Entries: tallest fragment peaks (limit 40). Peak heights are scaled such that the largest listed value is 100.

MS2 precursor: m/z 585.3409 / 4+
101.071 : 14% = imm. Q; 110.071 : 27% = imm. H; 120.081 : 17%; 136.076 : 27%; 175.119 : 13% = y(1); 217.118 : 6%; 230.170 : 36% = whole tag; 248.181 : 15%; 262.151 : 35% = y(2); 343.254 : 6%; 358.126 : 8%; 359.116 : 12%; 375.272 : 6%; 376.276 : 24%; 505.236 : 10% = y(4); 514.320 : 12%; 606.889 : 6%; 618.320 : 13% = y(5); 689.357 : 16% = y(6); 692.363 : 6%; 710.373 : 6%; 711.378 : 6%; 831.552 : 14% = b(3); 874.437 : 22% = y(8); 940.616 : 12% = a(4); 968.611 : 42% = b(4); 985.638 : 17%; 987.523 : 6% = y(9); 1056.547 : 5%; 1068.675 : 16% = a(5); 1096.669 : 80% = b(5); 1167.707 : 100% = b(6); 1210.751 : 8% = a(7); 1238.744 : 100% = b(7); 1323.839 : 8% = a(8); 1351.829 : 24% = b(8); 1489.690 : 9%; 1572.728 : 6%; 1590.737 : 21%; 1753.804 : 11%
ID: [TMT6plex]-K[TMT6plex]LMHQAALLGQALQDSR
Certainty: very high
PTMs: a TMT 6/10/11-plex tag on the N-terminus and a TMT 6/10/11-plex tag on K1
Monoisotopic mass: 2337.3357 Da
Precursor error: -0.5 ppm
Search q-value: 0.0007
Protein match: Thioredoxin reductase 1, cytoplasmic (TXNRD1, Q16881)
Position in protein: 218-234
Measured neutral mass: 2337.334 Da

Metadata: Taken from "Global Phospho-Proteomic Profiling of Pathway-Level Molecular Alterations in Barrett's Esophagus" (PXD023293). This sample is of Homo sapiens origin. Recorded for this sample: material: esophageal biopsy; multiplexed: Barrett's esophagus, paired adjacent normal and non-Barrett's control biopsies. Digestion protease: trypsin. The mass spectrometer was Q Exactive HF-X. Where isotope peaks gave a fragment's charge, it was converted to its singly charged m/z.